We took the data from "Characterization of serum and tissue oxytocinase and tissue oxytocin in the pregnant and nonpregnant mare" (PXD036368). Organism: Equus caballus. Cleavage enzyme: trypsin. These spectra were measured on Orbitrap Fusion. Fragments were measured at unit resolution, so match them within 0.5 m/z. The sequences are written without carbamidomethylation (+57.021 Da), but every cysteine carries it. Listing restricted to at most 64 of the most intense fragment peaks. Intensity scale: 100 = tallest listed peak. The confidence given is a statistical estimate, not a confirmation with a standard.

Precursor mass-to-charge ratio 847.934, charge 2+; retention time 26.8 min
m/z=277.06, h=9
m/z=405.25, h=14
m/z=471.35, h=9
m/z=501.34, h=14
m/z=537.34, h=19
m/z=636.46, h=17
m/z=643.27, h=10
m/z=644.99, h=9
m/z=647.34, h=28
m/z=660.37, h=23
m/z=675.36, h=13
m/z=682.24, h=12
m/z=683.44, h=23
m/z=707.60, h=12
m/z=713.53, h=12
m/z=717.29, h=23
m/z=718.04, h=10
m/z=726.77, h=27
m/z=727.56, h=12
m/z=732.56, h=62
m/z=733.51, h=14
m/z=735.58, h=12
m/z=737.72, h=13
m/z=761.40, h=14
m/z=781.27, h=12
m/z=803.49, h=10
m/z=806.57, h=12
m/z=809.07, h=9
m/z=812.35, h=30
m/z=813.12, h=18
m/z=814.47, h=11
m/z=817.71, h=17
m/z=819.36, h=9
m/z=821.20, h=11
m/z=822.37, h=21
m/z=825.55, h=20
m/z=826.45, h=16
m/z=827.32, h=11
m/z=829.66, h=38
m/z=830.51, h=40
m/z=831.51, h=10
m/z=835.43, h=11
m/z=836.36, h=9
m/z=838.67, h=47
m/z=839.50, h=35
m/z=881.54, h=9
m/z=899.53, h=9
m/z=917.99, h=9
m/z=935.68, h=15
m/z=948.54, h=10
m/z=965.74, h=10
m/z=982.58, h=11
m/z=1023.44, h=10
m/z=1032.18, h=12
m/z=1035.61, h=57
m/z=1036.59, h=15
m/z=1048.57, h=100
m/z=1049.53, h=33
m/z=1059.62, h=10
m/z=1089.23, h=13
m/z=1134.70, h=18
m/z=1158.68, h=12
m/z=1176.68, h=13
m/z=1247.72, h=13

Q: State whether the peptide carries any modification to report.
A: No reportable modification.

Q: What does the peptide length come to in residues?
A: The peptide has 15 residues.

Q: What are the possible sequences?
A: NFADLVSIQSESEKK
Posterior probability: 99%

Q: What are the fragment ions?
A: b6-NH3 = 643.27, b6 = 660.37, y6 = 707.60, y7 = 835.43, precursor-H2O(2+) = 838.67, y8 = 948.54, y9 = 1035.61, y9 13C = 1036.59, y10 = 1134.70, y11 = 1247.72